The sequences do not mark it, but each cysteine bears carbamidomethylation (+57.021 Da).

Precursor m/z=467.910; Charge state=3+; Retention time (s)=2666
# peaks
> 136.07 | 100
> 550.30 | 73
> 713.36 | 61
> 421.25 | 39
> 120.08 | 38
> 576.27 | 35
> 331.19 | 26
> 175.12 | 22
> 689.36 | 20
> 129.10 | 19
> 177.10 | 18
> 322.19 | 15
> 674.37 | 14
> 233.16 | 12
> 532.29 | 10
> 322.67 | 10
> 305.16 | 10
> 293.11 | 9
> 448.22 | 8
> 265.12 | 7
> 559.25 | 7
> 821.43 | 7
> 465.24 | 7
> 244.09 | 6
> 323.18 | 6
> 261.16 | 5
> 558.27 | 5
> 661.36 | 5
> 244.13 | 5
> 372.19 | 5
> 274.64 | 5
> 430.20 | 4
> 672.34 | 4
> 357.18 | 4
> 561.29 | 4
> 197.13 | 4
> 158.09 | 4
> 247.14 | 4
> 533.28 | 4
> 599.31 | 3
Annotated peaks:
  175.12 y1+ +R
  322.19 y2+ +F
  421.25 y3+ +V
  550.30 y4+ +E
  713.36 y5+ +Y
  357.18 y8+++ +DQI
  599.31 y9++ +K
  448.22 b4+
  576.27 b5+ +Q
  689.36 b6+ +I
  158.09 y1-NH3+
  305.16 y2-NH3+
  532.29 y4-H2O+
  430.20 b4-H2O+
  558.27 b5-H2O+
  559.25 b5-NH3+
  672.34 b6-NH3+
  177.10 a2+
  661.36 a6+
  244.09 int(DQ)
  244.13 int(KD)
  247.14 int(VF)
  265.12 int(YE-CO)
  293.11 int(YE)
  372.19 int(KDQ)
  120.08 immonium F
  136.07 immonium Y
Best match: GFKDQIYEVFR
Probability: 99%
Competing matches: none in contention
Modifications: none
Measured neutral mass: 1400.708 Da
Order not fixed by the main ion series: G1-F2

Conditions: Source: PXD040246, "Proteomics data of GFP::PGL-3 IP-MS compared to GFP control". This one is from Caenorhabditis elegans. The peptides come from proteins digested with trypsin. Acquisition details: instrument Orbitrap Exploris 480, fragmentation HCD.